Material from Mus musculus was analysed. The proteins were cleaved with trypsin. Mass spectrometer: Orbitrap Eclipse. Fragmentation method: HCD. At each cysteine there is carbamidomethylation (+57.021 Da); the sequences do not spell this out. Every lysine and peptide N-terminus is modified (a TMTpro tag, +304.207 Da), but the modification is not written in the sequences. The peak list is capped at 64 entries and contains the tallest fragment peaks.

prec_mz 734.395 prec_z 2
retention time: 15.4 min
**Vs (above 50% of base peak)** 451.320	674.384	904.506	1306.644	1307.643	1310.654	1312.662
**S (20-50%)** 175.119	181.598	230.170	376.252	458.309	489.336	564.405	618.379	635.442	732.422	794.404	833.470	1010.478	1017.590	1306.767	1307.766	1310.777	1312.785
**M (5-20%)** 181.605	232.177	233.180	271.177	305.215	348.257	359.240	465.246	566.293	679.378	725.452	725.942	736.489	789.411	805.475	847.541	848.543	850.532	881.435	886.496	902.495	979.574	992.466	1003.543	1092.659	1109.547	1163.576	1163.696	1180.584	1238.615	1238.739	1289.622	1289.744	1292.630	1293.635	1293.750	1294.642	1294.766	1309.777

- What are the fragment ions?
  175.119 [y(1)]; 271.177 [y(2)-NH3]; 305.215 [tag ion]; 359.240 [y(3)]; 458.309 [y(4)]; 465.246 [b(1)]; 566.293 [b(2)]; 674.384 [y(6)]; 679.378 [b(3)]; 789.411 [y(7)]; 794.404 [b(4)]; 881.435 [b(5)]; 902.495 [y(8)]; 992.466 [b(6)-H2O]; 1003.543 [y(9)]; 1010.478 [b(6)]; 1109.547 [b(7)]; 1180.584 [b(8)]

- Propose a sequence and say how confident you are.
  #1 CTLDSEVALR (confidence 99%)

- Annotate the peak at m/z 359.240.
  m/z 359.240 is assigned as y(3), that is, the last 3 residues (ALR), charge 1+.

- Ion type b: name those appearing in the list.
  b1, b2, b3, b4, b5, b6, b7 and b8.

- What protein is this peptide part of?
  Oxidoreductase NAD-binding domain-containing protein 1 (Oxnad1, Q8VE38), residues 144 to 153.